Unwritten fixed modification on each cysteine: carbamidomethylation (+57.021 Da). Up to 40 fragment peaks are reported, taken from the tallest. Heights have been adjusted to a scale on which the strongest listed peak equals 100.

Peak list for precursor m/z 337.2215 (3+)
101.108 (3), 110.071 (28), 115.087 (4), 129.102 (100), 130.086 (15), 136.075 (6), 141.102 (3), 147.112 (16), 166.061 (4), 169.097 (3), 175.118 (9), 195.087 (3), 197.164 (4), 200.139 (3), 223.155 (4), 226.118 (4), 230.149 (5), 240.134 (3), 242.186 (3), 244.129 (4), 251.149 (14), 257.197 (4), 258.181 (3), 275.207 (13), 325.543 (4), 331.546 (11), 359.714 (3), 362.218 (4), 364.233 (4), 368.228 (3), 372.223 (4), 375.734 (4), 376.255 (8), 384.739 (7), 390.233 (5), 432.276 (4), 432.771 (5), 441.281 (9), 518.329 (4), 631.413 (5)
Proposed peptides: {"KLHLKDKK": "99%"}
Theoretical neutral mass: 1008.6444 Da; Precursor error: -1.7 ppm; Bonds covered: 7 of 7; Taxon: Homo sapiens; Precursor neutral mass: 1008.643 Da
Fragment annotation: y1 147.112 | y2 275.207 | y3 390.233 | y4 518.329 | y5 631.413 | y6++ 384.739 | y7++ 441.281 | b2 242.186 | b6++ 368.228 | b7++ 432.276 | y1-H2O 129.102 | y1-NH3 130.086 | y2-H2O 257.197 | y2-NH3 258.181 | y3-H2O 372.223 | y6-H2O++ 375.734 | y7-NH3++ 432.771 | b3-NH3 362.218 | b6-NH3++ 359.714 | a1 101.108 | prec-NH3+++ 331.546 | int. LH-CO 223.155 | int. KD 244.129 | int. LH 251.149 | int. LHL 364.233 | imm H 110.071

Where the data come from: This one is from Homo sapiens. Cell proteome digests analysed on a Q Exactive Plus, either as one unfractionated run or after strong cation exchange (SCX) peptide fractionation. The protease here was trypsin. How were the ions fragmented? By HCD.